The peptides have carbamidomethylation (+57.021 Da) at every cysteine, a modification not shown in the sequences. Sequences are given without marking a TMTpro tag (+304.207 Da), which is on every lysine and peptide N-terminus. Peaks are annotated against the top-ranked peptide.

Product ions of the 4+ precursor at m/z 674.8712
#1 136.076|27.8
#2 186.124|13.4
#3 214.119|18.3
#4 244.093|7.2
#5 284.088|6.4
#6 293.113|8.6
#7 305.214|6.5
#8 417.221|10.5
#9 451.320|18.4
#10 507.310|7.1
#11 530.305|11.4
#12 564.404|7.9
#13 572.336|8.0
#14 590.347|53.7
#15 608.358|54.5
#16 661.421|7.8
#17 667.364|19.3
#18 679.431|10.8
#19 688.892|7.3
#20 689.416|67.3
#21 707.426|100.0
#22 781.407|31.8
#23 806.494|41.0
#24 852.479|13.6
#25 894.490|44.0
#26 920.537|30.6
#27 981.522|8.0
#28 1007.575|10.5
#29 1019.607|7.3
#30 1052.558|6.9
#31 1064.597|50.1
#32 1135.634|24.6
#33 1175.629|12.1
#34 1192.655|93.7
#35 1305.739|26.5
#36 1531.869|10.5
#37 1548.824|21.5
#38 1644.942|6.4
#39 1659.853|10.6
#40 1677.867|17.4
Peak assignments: y3 at 417.221, y4 at 530.305, y5 at 667.364, y6 at 781.407, y7 at 894.490, y8 at 1007.575, y9 at 1064.597, y10 at 1135.634, y11 at 1192.655, y12 at 1305.739, y13 2+ at 688.892, y15 at 1548.824, y16 at 1677.867, b2 at 507.310, b3 at 608.358, b4 at 707.426, b5 at 806.494, b6 at 920.537, b7 at 1019.607, y11-NH3 at 1175.629, y16-H2O at 1659.853, b3-H2O at 590.347, b4-H2O at 689.416, a4 at 679.431, VN-CO internal at 186.124, VN internal at 214.119, GDA internal at 244.093, tag ion at 305.214
Candidates:
* TTTVVNVEGDALGAGILNHLNQR (firm, 99%)
Modified residues: only the fixed ones
Chemical formula: C109[13C]7H195N33[15N]2O38
Calculated monoisotopic mass: 2695.4578 Da
Bonds covered: 18 of 22
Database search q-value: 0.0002
From protein: Amino acid transporter (Slc1a4, A6JQ21)
Residues: 455-477
Protein's organism: Rattus norvegicus
Precursor neutral mass: 2695.456 Da

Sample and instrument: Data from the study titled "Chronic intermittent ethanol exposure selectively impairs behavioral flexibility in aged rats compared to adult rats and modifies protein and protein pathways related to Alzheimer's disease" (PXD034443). Biological source: Rattus norvegicus. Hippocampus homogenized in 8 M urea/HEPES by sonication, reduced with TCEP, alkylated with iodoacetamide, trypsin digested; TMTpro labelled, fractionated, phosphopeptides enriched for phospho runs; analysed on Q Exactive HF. Recorded for this sample: material: hippocampus; time: aged (70 weeks old at start); tmt mix: ethanol gavage and water gavage rats; fraction: 4. For digestion, trypsin was used. Spectrometer: Q Exactive HF.